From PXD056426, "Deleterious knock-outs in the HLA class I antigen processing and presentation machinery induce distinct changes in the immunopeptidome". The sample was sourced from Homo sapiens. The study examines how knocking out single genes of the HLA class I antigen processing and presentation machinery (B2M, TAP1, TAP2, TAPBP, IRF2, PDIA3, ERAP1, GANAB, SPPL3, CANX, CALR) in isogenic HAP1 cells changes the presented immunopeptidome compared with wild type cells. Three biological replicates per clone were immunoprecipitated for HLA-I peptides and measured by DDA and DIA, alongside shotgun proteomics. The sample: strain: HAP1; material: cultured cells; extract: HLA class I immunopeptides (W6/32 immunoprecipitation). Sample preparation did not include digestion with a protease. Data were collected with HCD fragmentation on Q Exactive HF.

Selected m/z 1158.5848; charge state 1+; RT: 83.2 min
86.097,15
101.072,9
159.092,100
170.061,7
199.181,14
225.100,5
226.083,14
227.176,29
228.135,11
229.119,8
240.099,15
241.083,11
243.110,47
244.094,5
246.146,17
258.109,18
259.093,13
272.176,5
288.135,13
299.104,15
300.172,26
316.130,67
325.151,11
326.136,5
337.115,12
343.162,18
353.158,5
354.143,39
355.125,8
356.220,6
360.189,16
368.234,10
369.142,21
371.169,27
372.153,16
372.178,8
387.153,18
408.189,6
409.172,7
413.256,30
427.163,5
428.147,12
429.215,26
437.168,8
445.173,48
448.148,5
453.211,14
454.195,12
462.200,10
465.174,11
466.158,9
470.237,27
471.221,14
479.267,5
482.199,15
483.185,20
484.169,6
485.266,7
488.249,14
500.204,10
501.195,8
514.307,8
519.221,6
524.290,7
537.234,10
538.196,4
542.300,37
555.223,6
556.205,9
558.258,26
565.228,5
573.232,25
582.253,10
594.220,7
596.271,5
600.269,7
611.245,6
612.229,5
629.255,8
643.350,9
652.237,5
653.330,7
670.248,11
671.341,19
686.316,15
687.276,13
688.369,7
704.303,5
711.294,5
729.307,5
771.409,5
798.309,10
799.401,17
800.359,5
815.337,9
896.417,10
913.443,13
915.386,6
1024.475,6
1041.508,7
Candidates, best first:
  ILWEEQNQV - 99%
Precursor error: +5.0 ppm | Taxon: Homo sapiens | Neutral mass: 1157.578 Da | Residues whose order the peaks leave open: none
What each peak is:
86.097	imm. L/I
101.072	imm. Q
159.092	imm. W
199.181	a2
227.176	b2
228.135	y2-H2O
246.146	y2
354.143	internal-EQN-H2O
360.189	y3
369.142	internal-EEQ-H2O
371.169	internal-QNQ
372.153	internal-EQN
387.153	internal-EEQ
413.256	b3
427.163	internal-WEE-H2O
429.215	internal-LWE
445.173	internal-WEE
470.237	y4-H2O
471.221	y4-NH3
488.249	y4
501.195	internal-EEQN
514.307	a4
524.290	b4-H2O
542.300	b4
558.258	internal-LWEE
573.232	internal-WEEQ
600.269	y5-NH3
643.350	a5
653.330	b5-H2O
671.341	b5
729.307	y6-NH3
771.409	a6
799.401	b6
896.417	b7-NH3
913.443	b7
915.386	y7-NH3
1024.475	b8-NH3
1041.508	b8